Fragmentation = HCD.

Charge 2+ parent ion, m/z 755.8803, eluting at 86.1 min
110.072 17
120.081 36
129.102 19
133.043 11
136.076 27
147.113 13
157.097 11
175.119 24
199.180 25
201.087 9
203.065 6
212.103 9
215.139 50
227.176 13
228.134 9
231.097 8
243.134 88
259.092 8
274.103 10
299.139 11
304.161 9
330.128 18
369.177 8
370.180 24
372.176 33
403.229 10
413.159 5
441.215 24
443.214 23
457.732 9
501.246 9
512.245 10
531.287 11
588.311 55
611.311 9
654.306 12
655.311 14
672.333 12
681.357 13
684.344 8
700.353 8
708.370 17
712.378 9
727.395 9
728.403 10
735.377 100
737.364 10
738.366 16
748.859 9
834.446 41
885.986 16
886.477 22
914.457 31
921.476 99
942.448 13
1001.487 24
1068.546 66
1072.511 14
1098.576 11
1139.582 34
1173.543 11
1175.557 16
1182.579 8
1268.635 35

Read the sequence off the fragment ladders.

Given a precursor m/z of 755.8803 and a charge of 2+, the neutral mass equals 1509.746 Da.

With water plus a proton (19.018) as the starting point, the y ladder from the C-terminus reads:
y1 175.119: +156.101 = R
y2 304.161: +129.042 = E
y3 403.229: +99.068 = V
y4 531.287: +128.058 = Q
y5 588.311: +57.024 = G
y6 735.377: +147.066 = F
y7 834.446: +99.069 = V
y8 921.476: +87.030 = S
y9 1068.546: +147.070 = F
y10 1139.582: +71.036 = A
y11 1268.635: +129.053 = E
Subtract the last y ion from the whole peptide (MH+): 242.12 = a mass that would fit E + L/I, or K + N, or N + Q

b series, N-terminal residue first, counted from a proton (1.007):
b2 243.134: +242.127 = a mass that would fit E + L/I, or K + N
b3 372.176: +129.042 = E
b4 443.214: +71.038 = A

So far the sequence reads {242.127}EAFSVFGQVER, with masses in place of the unread parts.

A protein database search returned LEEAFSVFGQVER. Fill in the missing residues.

242.127 Da is LE, whose residues add up to 242.127.
Total: 1509.746 Da calculated, 1509.746 Da from the precursor.

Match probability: 99%
Peak assignments:
120.081,imm F
175.119,y1
201.087,internal EA
215.139,a2
228.134,internal QV
231.097,internal EE-28
243.134,b2
259.092,internal EE
304.161,y2
330.128,internal EEA
372.176,b3
403.229,y3
443.214,b4
531.287,y4
588.311,y5
735.377,y6
834.446,y7
921.476,y8
1068.546,y9
1139.582,y10
1268.635,y11